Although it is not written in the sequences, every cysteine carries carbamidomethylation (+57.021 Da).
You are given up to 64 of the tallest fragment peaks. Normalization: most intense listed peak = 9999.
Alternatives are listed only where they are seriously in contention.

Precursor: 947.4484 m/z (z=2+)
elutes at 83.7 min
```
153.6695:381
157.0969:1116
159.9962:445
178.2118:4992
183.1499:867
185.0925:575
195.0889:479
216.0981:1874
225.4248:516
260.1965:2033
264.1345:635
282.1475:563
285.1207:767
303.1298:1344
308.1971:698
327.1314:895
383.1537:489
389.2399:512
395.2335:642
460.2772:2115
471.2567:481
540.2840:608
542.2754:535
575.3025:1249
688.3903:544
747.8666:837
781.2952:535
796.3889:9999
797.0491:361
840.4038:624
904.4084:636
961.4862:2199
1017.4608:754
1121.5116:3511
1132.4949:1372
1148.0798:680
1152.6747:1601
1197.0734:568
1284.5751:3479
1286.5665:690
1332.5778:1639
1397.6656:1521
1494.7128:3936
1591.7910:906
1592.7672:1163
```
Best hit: TNSPPLYCGSEIDAELK
Probability correct: 0.99
Chemical formula: C81H128N20O30S
Calculated mass: 1892.8826 Da
Matched intensity: 66%
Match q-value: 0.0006
Protein match: Vitamin D-binding protein (GC, G7MT44)
Position in protein: 471-487
Protein's organism: Macaca mulatta
Fragment assignments:
260.1965: y2+ +LK
389.2399: y3+ +E
460.2772: y4+ +A
575.3025: y5+ +D
688.3903: y6+ +I
961.4862: y9+ +GSE
1121.5116: y10+ +C
1284.5751: y11+ +Y
1397.6656: y12+ +L
1494.7128: y13+ +P
747.8666: y13++
1591.7910: y14+ +P
796.3889: y14++
216.0981: b2+ +TN
303.1298: b3+ +S
285.1207: b3-H2O+
383.1537: b4-NH3+
157.0969: internal-SP-CO
185.0925: internal-SP
264.1345: internal-SPP-H2O
282.1475: internal-SPP
308.1971: internal-PPL

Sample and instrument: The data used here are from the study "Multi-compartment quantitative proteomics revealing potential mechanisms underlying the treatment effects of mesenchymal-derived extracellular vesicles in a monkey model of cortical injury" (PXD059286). Sample species: Macaca mulatta. Sample details: material: depleted plasma; health: cortical injury of primary motor cortex; time: 14 days after injury (before second infusion). Proteolysis: trypsin. Instrument and fragmentation method: Orbitrap Fusion Lumos, HCD.